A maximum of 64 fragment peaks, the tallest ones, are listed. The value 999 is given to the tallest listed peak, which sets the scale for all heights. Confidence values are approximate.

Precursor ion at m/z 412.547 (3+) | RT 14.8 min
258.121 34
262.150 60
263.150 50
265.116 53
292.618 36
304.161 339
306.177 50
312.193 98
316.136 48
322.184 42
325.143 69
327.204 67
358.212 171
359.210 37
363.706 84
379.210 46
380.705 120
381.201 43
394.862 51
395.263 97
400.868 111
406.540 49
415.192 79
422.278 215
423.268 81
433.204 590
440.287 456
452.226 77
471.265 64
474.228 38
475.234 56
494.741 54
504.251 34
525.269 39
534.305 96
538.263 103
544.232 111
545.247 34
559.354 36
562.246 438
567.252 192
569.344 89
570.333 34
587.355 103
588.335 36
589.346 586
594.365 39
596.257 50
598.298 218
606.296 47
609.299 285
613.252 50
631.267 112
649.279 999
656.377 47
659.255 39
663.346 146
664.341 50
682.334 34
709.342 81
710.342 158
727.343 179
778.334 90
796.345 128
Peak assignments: y2+ (304.161); TPL internal (312.193); y5-H2O++ (316.136); y5++ (325.143); b3+ (327.204); PLF internal (358.212); p-H2O+++ (406.540); y3-H2O+ (415.192); b4-H2O+ (422.278); y3+ (433.204); b4+ (440.287); y8-H2O++ (494.741); y4-H2O+ (544.232); y4+ (562.246); b5-H2O+ (569.344); b5-NH3+ (570.333); b5+ (587.355); y5-H2O+ (631.267); y5+ (649.279); b6-H2O+ (656.377); y6-H2O+ (778.334); y6+ (796.345)
Top hit: KTPLFSEEER
Estimated probability: 99%
Calculated monoisotopic mass: 1234.6194 Da
Explained intensity: 54%
Bonds covered: 6 of 9
Source protein: Phosphopantetheine adenylyltransferase (coaD, Q1D6Z1)
Residues: 41-50
Protein's organism: Myxococcus xanthus
Stretches of unproven order: K1-P3, E9-R10

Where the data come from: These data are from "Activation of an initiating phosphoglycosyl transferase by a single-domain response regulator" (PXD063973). The sample analysed here came from Myxococcus xanthus DK 1622. The proteins were cleaved with trypsin. Spectra from Orbitrap Exploris 480, fragmentation method HCD.